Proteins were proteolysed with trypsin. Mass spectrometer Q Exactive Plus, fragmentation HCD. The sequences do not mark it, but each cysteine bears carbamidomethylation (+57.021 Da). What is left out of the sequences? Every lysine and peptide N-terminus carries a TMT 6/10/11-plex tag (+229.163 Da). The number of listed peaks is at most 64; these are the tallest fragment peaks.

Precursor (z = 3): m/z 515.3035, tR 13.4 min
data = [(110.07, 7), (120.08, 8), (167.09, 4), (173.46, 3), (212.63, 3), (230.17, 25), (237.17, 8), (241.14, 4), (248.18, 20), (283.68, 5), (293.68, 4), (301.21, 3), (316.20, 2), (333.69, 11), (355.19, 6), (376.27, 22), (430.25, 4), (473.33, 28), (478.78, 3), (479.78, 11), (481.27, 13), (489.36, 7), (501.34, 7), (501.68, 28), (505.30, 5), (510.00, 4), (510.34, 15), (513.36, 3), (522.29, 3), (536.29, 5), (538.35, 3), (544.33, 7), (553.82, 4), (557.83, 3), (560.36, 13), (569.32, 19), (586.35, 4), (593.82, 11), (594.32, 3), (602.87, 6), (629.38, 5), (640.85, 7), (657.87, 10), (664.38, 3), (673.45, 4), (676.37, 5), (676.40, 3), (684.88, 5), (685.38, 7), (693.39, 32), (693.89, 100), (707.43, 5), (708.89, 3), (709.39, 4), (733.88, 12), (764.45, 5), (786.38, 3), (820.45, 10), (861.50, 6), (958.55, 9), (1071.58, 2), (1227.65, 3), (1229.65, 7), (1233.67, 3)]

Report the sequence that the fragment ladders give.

Neutral mass 1542.889 Da (precursor m/z 515.3035, 3+).

y ions in order from the C-terminus, measured from water plus a proton (19.018):
y1 376.27: +357.25 = K(+229.16)
y2 473.33: +97.06 = P
y3 560.36: +87.03 = S
y4 707.43: +147.07 = F
y5 764.45: +57.02 = G
y6 861.50: +97.05 = P
y7 958.55: +97.05 = P
What remains between the final y ion and the whole peptide (MH+)? 585.35 = a gap, not read here

Here is the b series, read from the N-terminus and starting from a proton (1.007):
b1 301.21: +300.20 = A with the terminal +229.16
b2 430.25: +129.04 = E
b3 586.35: +156.10 = R
b? 1071.58: +485.23 = a gap, not read here
Spacing between the final b ion and MH+ minus water: 454.31 = maybe K(+229.16) + P; order not shown

Peptide matched to the spectrum: AERPPGFSPK, computed mass 1542.892 Da.

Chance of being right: 0.99
Explained peaks: y2 at 473.33; intact tag at 230.17; y1 at 376.27; b3-NH3 at 569.32; y3 at 560.36; y7++ at 479.78; b4-NH3++ at 333.69; b6-NH3 at 820.45; y7 at 958.55; y2++ at 237.17; immonium F at 120.08; y6 at 861.50; y5 at 764.45; b8++ at 536.29; y4 at 707.43; b2 at 430.25; b3 at 586.35; b3++ at 293.68; y8++ at 557.83; b1 at 301.21; b8 at 1071.58